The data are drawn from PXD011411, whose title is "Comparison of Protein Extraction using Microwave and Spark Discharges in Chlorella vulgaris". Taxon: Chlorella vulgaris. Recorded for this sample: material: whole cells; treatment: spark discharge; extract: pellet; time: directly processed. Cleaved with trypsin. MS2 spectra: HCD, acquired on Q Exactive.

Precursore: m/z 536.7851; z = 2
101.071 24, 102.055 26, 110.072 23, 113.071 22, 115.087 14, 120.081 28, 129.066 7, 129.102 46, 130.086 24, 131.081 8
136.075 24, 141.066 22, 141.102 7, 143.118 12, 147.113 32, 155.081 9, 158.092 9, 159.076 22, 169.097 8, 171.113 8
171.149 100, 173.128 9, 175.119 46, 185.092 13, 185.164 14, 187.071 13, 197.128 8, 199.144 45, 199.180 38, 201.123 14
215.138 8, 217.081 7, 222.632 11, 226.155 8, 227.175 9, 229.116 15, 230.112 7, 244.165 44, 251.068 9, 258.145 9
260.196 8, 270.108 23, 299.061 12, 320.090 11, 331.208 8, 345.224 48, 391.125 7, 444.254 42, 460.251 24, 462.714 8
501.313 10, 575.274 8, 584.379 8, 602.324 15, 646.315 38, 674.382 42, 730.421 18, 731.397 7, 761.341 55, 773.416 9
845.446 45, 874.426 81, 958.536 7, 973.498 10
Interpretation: VVIDADDGIR
Estimated probability: 0.99
PTMs: none | Calculated monoisotopic mass: 1071.5560 Da | Cleavages seen: 8 of 9 | Residues whose order the peaks leave open: G8-I9
Labelled peaks: 175.119 = y1, 345.224 = y3, 460.251 = y4, 575.274 = y5, 646.315 = y6, 761.341 = y7, 874.426 = y8, 973.498 = y9, 199.144 = b2, 158.092 = y1-NH3, 171.149 = a2